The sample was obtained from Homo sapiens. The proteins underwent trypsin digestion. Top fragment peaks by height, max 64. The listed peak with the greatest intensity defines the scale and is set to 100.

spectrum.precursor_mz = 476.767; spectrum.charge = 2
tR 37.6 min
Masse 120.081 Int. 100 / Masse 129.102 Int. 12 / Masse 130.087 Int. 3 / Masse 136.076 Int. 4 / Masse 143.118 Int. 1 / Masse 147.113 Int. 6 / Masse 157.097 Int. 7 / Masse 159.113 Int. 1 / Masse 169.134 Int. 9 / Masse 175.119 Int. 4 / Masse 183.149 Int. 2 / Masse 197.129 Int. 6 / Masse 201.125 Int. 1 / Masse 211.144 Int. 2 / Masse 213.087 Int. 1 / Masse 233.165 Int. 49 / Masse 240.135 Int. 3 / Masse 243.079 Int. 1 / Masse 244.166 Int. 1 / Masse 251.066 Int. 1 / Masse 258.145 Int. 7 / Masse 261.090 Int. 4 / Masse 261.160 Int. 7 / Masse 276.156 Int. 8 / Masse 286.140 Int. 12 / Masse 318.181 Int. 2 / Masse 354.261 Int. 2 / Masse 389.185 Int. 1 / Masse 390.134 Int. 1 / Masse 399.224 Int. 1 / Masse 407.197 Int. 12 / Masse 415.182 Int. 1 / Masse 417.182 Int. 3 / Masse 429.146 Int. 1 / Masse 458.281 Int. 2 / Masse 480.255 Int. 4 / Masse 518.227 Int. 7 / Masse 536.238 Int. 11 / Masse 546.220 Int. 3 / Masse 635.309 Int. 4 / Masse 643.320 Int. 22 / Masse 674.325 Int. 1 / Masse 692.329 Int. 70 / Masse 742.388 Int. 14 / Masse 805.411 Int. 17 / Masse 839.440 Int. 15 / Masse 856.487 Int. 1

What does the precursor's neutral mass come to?
The neutral mass is 951.519 Da, from (m/z − 1.00728) × 2.

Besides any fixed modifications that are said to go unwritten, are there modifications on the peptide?
The answer is no.

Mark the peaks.
175.12 → y1 +R
480.26 → y4 +SAF
643.32 → y5 +Y
742.39 → y6 +V
839.44 → y7 +P
211.14 → b2 +IP
183.15 → a2
120.08 → imm(F)
136.08 → imm(Y)

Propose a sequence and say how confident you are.
IPVYSAFR (near certain)
Another precursor seems to contribute: FLGVEMEK, charge 2, m/z 476.74; its peaks: y1 147.11, b2 261.16, y2 276.16, b3 318.18, y3 407.20, y4 536.24, y5 635.31, y6 692.33, y7 805.41